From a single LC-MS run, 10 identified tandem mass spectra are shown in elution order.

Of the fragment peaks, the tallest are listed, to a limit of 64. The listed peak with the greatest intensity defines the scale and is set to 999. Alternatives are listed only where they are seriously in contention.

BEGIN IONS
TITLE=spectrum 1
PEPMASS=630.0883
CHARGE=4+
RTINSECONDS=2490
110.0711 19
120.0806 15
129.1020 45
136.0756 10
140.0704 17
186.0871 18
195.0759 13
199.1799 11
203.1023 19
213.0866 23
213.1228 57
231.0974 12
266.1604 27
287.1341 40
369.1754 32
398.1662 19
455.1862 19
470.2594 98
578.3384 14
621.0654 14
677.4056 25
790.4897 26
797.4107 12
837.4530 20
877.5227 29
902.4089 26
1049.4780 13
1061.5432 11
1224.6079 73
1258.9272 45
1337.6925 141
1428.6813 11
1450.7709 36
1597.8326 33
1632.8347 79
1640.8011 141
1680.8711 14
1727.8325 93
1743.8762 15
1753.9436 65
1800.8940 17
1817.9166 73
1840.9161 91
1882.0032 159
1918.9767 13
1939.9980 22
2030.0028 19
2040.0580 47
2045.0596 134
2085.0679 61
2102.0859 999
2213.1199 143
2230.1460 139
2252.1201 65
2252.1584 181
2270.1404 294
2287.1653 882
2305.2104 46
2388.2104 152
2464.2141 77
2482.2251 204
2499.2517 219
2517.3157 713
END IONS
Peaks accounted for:
213.12 → y2
837.45 → y7
1640.80 → y13
1727.83 → y14
1840.92 → y15
1940.00 → y16
2252.16 → y19
266.16 → b2
578.34 → b5
677.41 → b6
790.49 → b7
877.52 → b8
1680.87 → b14
2305.21 → b19
2517.32 → prec
110.07 → imm H
136.08 → imm Y
Peptide call: HKPSKVLSPEYLWDDRKPQPP
Posterior probability: 90%
Molecular formula: C116H177N31O32
Calculated mass: 2516.3176 Da
Matched intensity: 25%
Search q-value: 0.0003
Source protein: Globoside alpha-1,3-N-acetylgalactosaminyltransferase 1 (GBGT1, A0AAA9SU88)
Species: Bos taurus
Residues whose order the peaks leave open: H1-K2, P3-K5, P9-D14, D15-Q19
Probably mixed in: ETGQGYQRFLLYNRSPHPPEK/4 at m/z 630.07, with b2 231.10, y4 470.26, y9 1061.54, y10 1224.61, y11 1337.69, y12 1450.77, y13 1597.83, y14 1753.94, y15 1882.00, y16 2045.06, y17 2102.09, y18 2230.15, y19 2287.17, y20 2388.21

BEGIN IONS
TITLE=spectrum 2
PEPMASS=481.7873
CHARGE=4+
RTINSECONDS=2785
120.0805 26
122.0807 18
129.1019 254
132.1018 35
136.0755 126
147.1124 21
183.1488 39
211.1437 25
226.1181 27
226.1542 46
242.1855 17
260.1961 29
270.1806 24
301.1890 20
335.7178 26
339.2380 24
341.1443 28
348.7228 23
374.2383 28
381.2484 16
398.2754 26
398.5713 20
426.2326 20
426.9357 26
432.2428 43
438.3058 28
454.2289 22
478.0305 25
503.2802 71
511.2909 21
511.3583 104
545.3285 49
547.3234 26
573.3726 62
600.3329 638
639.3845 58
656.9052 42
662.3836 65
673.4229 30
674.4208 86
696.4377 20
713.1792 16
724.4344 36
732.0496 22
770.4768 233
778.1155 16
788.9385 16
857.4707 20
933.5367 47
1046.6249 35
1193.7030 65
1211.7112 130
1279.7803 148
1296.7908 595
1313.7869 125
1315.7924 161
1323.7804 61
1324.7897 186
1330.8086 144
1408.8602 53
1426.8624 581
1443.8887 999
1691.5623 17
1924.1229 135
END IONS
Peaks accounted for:
147.11 → y1
260.20 → y2
374.24 → y3
503.28 → y4
600.33 → y5
857.47 → y8
662.38 → y12(2+)
211.14 → b2
339.24 → b3
438.31 → b4
301.19 → b5(2+)
1211.71 → b11
1324.79 → b12
129.10 → y1-H2O
242.19 → y2-H2O
1193.70 → b11-H2O
183.15 → a2
1924.12 → prec
341.14 → PEN internal
454.23 → LPEN internal
136.08 → imm Y
Peptide call: PLKVYPQLKGSLPENLK
Posterior probability: 99%
Molecular formula: C90H150N22O24
Calculated mass: 1923.1193 Da
Matched intensity: 32%
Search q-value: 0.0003
Residues whose order the peaks leave open: P1-L2, P6-K9, G10-S11

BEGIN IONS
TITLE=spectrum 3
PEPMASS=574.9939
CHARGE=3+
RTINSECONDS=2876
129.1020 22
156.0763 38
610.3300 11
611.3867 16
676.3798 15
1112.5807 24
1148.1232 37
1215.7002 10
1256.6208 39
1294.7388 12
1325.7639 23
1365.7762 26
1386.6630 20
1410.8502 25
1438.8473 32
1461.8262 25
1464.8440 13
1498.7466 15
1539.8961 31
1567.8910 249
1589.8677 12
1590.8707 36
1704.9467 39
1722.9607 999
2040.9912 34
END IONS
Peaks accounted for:
156.08 → y1
1112.58 → y9
611.39 → b5
1325.76 → b11
1438.85 → b12
1567.89 → b13
1410.85 → a12
1539.90 → a13
1722.96 → prec
Peptide call: IRVIEPFSRVQIEH
Posterior probability: 90%
Molecular formula: C78H127N23O21
Calculated mass: 1721.9577 Da
Matched intensity: 80%
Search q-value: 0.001
Source protein: 26S proteasome non-ATPase regulatory subunit 11 (PSMD11, Q2KI42)
Species: Bos taurus
Residues whose order the peaks leave open: I1-E5, P6-Q11

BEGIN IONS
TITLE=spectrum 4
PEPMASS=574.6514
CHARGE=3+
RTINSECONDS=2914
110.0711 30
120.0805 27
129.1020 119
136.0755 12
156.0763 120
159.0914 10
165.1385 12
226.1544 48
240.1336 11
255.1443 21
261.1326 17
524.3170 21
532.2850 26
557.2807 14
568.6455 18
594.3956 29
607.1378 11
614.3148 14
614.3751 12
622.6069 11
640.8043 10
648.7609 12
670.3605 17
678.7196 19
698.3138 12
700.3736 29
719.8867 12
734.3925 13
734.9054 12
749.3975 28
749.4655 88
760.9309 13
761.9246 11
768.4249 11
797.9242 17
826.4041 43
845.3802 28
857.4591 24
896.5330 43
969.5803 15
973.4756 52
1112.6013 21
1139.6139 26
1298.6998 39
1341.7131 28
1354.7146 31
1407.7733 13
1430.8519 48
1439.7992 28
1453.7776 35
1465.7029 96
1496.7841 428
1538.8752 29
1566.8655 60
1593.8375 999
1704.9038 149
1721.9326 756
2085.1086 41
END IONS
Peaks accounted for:
156.08 → y1
255.14 → y2
524.32 → y5
749.47 → y7
896.53 → y8
1112.60 → y10
700.37 → y12(2+)
1496.78 → y13
1593.84 → y14
226.15 → b2
826.40 → b7
973.48 → b8
1354.71 → b12
1566.87 → b14
1538.88 → a14
568.65 → prec-H2O(3+)
1721.93 → prec
594.40 → PKGVIV internal
698.31 → PPTWSE internal
110.07 → imm H
120.08 → imm F
159.09 → imm W
Peptide call: KPPTWSEFPKGVIVH
Posterior probability: 99%
Molecular formula: C83H124N20O20
Calculated mass: 1720.9301 Da
Matched intensity: 74%
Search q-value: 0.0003
Residues whose order the peaks leave open: T4-W5, S6-E7, P9-K10, G11-V12

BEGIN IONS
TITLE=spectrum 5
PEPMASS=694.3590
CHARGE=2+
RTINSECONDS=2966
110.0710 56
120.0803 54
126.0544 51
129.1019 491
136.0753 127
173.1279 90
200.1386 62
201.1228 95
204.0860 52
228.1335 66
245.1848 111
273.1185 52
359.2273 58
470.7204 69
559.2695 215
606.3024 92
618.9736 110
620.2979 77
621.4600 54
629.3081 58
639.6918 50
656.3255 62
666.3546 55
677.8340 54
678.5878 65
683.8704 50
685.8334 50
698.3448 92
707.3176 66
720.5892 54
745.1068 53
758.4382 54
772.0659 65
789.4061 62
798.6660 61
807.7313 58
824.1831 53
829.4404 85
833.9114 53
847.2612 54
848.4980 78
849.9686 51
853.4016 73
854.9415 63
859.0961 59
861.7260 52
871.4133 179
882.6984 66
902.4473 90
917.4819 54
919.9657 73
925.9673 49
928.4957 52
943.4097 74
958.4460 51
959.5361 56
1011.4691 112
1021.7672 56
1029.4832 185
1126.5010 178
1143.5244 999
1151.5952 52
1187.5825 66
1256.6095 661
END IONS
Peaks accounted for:
245.18 → y2
359.23 → y3
829.44 → y8
1187.58 → y11
201.12 → b2
559.27 → b5
656.33 → b6
871.41 → b8
958.45 → b9
1029.48 → b10
1143.52 → b11
1256.61 → b12
853.40 → b8-H2O
470.72 → b9-H2O(2+)
1011.47 → b10-H2O
1126.50 → b11-NH3
620.30 → b12-NH3(2+)
173.13 → a2
200.14 → NL-CO internal
228.13 → NL internal
273.12 → SAN internal
Peptide call: SLKDDPSQSANLL
Posterior probability: 99%
Molecular formula: C58H98N16O23
Calculated mass: 1386.6991 Da
Matched intensity: 53%
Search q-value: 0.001
Source protein: Immunoglobulin G-binding protein A (spa, P38507)
Species: Staphylococcus aureus
Residues whose order the peaks leave open: S1-L2, K3-D5, S7-Q8

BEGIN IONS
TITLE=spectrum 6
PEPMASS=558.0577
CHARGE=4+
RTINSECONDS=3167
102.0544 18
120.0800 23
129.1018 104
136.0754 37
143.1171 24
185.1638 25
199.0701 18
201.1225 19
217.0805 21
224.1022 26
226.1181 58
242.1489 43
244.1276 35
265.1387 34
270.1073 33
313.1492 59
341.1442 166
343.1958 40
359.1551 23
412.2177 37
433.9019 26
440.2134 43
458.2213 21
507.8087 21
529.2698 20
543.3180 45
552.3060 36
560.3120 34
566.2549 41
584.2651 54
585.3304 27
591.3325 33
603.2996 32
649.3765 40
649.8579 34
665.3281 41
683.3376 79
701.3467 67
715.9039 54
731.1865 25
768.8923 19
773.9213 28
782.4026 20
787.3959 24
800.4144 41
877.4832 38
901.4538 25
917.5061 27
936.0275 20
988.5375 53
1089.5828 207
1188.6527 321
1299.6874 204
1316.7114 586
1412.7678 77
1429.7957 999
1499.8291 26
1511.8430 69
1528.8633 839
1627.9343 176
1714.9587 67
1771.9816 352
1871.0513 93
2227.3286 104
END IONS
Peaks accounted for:
917.51 → y8
988.54 → y9
1089.58 → y10
1188.65 → y11
1316.71 → y12
1429.80 → y13
1528.86 → y14
1627.93 → y15
543.32 → y15(3+)
1714.96 → y16
1771.98 → y17
591.33 → y17(3+)
1871.05 → y18
936.03 → y18(2+)
217.08 → b2
359.16 → b4
458.22 → b5
701.35 → b8
800.41 → b9
244.13 → y2-NH3
787.40 → y7-NH3
1299.69 → y12-NH3
649.86 → y12-H2O(2+)
1412.77 → y13-NH3
1511.84 → y14-NH3
877.48 → y17-H2O(2+)
199.07 → b2-H2O
270.11 → b3-H2O
341.14 → b4-H2O
440.21 → b5-H2O
584.27 → b7-H2O
683.34 → b8-H2O
782.40 → b9-H2O
102.05 → a1
201.12 → VT internal
242.15 → LQ internal
343.20 → VGSV internal
Peptide call: ESAAVGSVVLQVTALDKDKGKN
Posterior probability: 99%
Molecular formula: C95H165N27O34
Calculated mass: 2228.2012 Da
Matched intensity: 83%
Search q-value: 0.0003
Source protein: FAT atypical cadherin 1 (FAT1, A0A3Q1M5W5)
Species: Bos taurus
Residues whose order the peaks leave open: E1-S2, L15-N22

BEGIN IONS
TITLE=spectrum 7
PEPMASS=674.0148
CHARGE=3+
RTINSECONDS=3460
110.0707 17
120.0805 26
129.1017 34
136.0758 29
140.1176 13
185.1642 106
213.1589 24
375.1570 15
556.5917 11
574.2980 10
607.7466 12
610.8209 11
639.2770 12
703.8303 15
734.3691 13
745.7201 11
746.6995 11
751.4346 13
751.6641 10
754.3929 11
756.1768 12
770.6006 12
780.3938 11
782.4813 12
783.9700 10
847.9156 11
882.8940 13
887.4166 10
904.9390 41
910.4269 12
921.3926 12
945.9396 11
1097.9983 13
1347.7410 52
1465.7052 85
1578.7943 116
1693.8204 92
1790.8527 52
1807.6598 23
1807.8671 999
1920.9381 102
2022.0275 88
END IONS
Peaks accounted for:
610.82 → y9(2+)
1465.71 → y11
1578.79 → y12
1693.82 → y13
1807.87 → y14
1920.94 → y15
213.16 → b2
1790.85 → y14-NH3
910.43 → b8-H2O
185.16 → a2
136.08 → imm Y
Peptide call: VINDLNMQYLIQDRRE
Posterior probability: 90%
Molecular formula: C86H142N26O28S
Calculated mass: 2019.0208 Da
Matched intensity: 74%
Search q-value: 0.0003
Source protein: Inositol hexakisphosphate and diphosphoinositol-pentakisphosphate kinase (PPIP5K2, A0A3Q1M2A3)
Species: Bos taurus
Residues whose order the peaks leave open: N6-M7, Q8-E16

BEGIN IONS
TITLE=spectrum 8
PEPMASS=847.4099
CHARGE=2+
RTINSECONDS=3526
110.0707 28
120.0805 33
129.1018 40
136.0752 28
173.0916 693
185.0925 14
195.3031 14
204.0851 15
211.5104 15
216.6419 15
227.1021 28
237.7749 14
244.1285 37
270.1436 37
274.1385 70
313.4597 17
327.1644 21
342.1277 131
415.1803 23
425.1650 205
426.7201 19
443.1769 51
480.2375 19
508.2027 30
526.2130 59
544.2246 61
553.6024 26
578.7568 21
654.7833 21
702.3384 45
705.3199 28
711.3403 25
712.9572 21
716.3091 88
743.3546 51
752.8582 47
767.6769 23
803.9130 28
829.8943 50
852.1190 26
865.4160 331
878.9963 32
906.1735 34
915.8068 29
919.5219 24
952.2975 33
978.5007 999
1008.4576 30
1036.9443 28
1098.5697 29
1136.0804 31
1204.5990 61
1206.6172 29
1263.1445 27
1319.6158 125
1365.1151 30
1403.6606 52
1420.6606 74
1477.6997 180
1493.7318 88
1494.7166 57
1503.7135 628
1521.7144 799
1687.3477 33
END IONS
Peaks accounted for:
173.09 → y2
274.14 → y3
716.31 → y7
865.42 → b7
978.50 → b8
1204.60 → b10
1319.62 → b11
1420.66 → b12
1521.71 → b13
1403.66 → b12-NH3
1503.71 → b13-H2O
752.86 → b13-NH3(2+)
227.10 → PE internal
342.13 → PED internal
415.18 → DTTP internal
443.18 → PEDT internal
544.22 → PEDTT internal
120.08 → imm F
136.08 → imm Y
Peptide call: RPVYSFDIPEDTTPG
Posterior probability: 90%
Molecular formula: C76H112N18O26
Calculated mass: 1692.7995 Da
Matched intensity: 72%
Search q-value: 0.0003
Source protein: Protocadherin Fat 4 (FAT4, E1B949)
Species: Bos taurus
Residues whose order the peaks leave open: R1-D7, P9-E10, P14-G15

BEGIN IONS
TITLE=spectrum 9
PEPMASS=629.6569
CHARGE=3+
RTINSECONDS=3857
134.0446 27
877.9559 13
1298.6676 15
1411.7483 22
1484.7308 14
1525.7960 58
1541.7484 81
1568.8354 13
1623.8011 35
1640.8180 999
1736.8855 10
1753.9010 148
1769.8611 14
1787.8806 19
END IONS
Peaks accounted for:
134.04 → y1
1787.88 → y15
1298.67 → b11
1411.75 → b12
1525.80 → b13
1640.82 → b14
1753.90 → b15
1769.86 → y15-H2O
1623.80 → b14-NH3
1736.89 → b15-NH3
Peptide call: VGEDTIRRIEELNDLD
Posterior probability: 90%
Molecular formula: C78H131N23O31
Calculated mass: 1885.9381 Da
Matched intensity: 92%
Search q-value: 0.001
Source protein: Heparan-sulfate 6-O-sulfotransferase (HS6ST1, A0ABI0P2Y5)
Species: Bos taurus
Residues whose order the peaks leave open: G2-E11

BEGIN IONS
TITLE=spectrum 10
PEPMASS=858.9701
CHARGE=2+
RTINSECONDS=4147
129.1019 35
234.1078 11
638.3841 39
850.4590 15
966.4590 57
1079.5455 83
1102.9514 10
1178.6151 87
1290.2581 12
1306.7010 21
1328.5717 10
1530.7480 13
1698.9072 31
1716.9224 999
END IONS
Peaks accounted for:
234.11 → y2
966.46 → y8
1079.55 → y9
1178.62 → y10
1306.70 → y11
638.38 → b6
850.46 → prec-NH3(2+)
1716.92 → prec
Peptide call: [-17.0265]-QVSLKVISNRLDFSQ
Posterior probability: 90%
Molecular formula: C76H125N21O24
Calculated mass: 1715.9206 Da
Matched intensity: 92%
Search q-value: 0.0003
Source protein: Glycosylated lysosomal membrane protein (GLMP, Q0P5L7)
Species: Bos taurus
Residues whose order the peaks leave open: Q1-L4, S8-F13, S14-Q15

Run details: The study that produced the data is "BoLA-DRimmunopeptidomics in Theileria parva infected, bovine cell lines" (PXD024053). Taxon: Bos taurus. Enzyme field: none; sample not digested.